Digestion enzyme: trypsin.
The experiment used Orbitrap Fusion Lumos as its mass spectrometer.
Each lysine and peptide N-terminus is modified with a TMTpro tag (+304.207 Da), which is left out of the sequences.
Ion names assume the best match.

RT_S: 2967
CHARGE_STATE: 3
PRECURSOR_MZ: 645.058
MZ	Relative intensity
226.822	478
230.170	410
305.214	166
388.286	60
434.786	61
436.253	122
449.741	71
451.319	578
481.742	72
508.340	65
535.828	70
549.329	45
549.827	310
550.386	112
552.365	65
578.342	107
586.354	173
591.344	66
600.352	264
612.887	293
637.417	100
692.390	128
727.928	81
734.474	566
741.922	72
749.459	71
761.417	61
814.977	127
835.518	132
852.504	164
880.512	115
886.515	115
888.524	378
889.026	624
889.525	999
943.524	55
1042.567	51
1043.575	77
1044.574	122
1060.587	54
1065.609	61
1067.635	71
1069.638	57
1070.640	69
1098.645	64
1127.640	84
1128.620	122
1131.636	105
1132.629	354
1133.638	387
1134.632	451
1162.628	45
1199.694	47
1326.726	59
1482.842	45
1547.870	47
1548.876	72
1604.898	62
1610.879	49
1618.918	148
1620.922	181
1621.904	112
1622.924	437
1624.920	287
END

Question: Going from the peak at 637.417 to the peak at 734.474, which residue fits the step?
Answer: The separation is 97.057, consistent with proline (P) at residue mass 97.053.

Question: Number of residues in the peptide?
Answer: The peptide is 9 residues long.

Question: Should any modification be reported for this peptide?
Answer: No, nothing to report.

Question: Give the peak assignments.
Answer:
* 451.319 = y1 +K
* 550.386 = y2 +V
* 637.417 = y3 +S
* 734.474 = y4 +P
* 835.518 = y5 +T
* 1065.609 = y7 +TE
* 749.459 = y8²⁺ +K
* 436.253 = b1 +M
* 1098.645 = b4 +KTE
* 549.827 = b4²⁺
* 1199.694 = b5 +T
* 600.352 = b5²⁺
* 692.390 = b7²⁺ +PS
* 1482.842 = b8 +V
* 741.922 = b8²⁺
* 591.344 = b5-H2O²⁺
* 305.214 = tag ion

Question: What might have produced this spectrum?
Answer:
* MKTETPSVK (99%)